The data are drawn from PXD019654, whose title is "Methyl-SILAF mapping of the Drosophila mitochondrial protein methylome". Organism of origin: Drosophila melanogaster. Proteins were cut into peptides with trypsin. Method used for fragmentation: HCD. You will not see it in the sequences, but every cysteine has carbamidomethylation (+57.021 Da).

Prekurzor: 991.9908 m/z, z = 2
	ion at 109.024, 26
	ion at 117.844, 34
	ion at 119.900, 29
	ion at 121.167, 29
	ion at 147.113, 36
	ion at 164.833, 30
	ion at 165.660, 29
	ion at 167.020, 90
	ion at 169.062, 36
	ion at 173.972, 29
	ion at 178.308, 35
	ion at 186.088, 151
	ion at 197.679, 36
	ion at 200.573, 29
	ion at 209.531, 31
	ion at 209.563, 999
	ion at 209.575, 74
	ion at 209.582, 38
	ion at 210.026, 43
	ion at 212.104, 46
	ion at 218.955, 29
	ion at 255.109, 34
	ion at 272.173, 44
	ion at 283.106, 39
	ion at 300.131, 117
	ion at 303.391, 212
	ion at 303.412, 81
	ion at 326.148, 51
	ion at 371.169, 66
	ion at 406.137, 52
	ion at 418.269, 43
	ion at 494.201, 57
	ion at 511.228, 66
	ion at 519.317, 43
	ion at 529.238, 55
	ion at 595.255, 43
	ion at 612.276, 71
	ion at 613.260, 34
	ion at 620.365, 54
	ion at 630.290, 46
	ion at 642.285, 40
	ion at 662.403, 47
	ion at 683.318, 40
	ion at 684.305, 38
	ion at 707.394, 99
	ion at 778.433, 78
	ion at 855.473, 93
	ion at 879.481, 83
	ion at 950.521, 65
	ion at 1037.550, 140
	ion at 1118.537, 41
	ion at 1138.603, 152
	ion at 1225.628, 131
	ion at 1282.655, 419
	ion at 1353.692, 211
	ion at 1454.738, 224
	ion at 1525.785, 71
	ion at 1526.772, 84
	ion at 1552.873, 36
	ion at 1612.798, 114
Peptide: GQNASATAGSTSATASTTSLAK
Estimated confidence: 0.99
Modifications: none
What each peak is:
ion	m/z
y1	147.113
b2-17	169.062
b2	186.088
b3-17	283.106
b3	300.131
b4	371.169
y4	418.269
b6-18	511.228
y5	519.317
b6	529.238
b7-18	612.276
b7-17	613.260
y6	620.365
b7	630.290
b8-18	683.318
y7	707.394
y8	778.433
y9	879.481
y10	950.521
y11	1037.550
y12	1138.603
y13	1225.628
y14	1282.655
y15	1353.692
y16	1454.738
y17	1525.785
y18	1612.798